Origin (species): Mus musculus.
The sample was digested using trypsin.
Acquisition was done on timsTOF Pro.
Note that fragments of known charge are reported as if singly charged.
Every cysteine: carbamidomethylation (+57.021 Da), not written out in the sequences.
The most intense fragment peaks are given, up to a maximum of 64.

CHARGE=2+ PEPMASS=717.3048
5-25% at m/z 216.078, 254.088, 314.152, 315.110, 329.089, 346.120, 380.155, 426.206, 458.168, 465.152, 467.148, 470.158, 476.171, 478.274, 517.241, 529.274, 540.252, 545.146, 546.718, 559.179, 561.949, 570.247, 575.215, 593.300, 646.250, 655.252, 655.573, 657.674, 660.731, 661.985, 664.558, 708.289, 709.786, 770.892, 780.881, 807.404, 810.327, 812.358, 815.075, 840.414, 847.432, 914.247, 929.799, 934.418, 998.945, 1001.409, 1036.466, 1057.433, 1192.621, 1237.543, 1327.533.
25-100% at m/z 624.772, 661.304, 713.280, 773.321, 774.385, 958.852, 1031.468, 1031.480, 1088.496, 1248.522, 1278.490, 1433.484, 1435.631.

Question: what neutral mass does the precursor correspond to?
The m/z less the proton mass (1.00728), all multiplied by 2, is 1432.595 Da.

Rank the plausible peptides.
#1 NACGPCIGQWDR, probability 0.99

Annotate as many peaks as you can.
661.304 = y5, 774.385 = y6, 934.418 = y7, 1031.468 = y8, 1088.496 = y9, 1248.522 = y10, 624.772 = y10^2, 346.120 = b3, 773.321 = b7, 329.089 = b3-NH3, 708.289 = parent-H2O^2, 315.110 = CGP internal